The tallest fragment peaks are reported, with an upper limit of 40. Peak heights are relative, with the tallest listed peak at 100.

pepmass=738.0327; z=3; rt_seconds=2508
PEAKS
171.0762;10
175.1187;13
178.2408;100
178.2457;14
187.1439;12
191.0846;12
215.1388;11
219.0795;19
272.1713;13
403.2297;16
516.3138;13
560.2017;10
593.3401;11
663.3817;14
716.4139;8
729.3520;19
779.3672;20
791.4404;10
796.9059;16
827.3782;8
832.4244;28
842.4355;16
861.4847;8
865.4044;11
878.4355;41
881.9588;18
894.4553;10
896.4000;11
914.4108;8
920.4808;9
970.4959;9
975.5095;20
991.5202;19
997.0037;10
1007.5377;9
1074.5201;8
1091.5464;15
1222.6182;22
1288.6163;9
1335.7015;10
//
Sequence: unassigned

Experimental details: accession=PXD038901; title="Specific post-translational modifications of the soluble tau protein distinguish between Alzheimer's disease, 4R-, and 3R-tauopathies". The sample is from Homo sapiens. Sarkosyl fractionation of cortex; soluble tau immunoprecipitated (HJ8.7), insoluble pellet urea-solubilised; trypsin digestion; nanoLC C18, Orbitrap Fusion Lumos, DDA HCD for PTMs and SureQuant PRM with AQUA peptides for isoforms. Recorded for this sample: material: post mortem brain cortex. The digesting enzyme was trypsin. Run on Orbitrap Fusion Lumos, fragmented with HCD.